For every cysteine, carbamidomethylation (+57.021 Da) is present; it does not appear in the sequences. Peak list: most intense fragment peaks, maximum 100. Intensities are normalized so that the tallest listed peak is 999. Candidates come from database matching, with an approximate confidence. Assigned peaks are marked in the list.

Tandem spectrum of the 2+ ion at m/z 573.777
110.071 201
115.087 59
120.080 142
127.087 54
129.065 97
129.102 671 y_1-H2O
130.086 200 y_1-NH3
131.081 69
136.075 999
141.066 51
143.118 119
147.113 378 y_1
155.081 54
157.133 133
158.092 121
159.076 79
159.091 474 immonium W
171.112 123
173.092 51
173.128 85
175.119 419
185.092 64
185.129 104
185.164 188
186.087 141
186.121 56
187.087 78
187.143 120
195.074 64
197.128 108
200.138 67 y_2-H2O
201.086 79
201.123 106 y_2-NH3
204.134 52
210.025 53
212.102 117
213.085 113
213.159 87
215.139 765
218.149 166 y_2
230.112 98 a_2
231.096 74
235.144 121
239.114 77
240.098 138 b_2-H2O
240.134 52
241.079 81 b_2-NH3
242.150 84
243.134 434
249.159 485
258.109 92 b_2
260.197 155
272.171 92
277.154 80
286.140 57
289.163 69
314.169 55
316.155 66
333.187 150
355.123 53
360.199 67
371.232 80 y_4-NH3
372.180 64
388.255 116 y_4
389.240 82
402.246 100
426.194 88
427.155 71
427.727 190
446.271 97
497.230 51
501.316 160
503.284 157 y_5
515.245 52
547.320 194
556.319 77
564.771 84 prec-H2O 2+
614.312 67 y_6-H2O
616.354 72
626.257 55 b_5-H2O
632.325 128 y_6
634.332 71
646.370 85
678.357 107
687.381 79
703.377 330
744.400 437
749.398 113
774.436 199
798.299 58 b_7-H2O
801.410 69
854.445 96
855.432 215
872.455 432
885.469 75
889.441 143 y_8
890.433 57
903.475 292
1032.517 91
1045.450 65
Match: QEWAEN[+0.9840]GLAK (confidence 0.95)
PTMs: deamidation on N6
Elemental formula: C50H75N13O18
Calculated mass: 1145.5353 Da
Backbone bonds with an ion: 6 of 9
Measured neutral mass: 1145.539 Da
Order not shown by the fragments: Q1-E2, W3-A4, G7-L8

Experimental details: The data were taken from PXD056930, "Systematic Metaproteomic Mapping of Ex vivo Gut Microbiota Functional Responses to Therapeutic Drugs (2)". Conditions of this sample: organism: human gut metagenome; material: feces (ex vivo cultured gut microbiota). Proteolysis: trypsin. Fragmentation: HCD; instrument: Orbitrap Exploris 480.